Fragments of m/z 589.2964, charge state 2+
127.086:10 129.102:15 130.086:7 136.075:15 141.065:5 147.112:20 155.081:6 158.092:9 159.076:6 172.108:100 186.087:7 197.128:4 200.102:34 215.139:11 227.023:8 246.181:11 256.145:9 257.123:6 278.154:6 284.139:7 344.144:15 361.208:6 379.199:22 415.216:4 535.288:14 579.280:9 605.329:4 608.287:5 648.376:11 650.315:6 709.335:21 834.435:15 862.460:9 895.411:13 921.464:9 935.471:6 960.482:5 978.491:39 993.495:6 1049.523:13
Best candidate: [Carbamidomethyl]-AAGSGELGVTMK, probability 80%
Precursor neutral mass: 1176.578 Da
Fragment annotation: y1-H2O at 129.10, y1-NH3 at 130.09, y1 at 147.11, a2 at 172.11, b2 at 200.10, b3 at 257.12, y2 at 278.15, y3 at 379.20, y5 at 535.29, y6 at 648.38, y8 at 834.44, y9 at 921.46, y10-H2O at 960.48, y10 at 978.49, y11 at 1049.52

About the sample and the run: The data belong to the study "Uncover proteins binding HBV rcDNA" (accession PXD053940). The origin of the sample is Homo sapiens. Experimental condition: strain: HepG2-NTCP-K7; material: cell extract; time: 5 min; extract: streptavidin bead pull-down, urea elution. Digestion: trypsin. Instrument and fragmentation method: Orbitrap Exploris 480, HCD.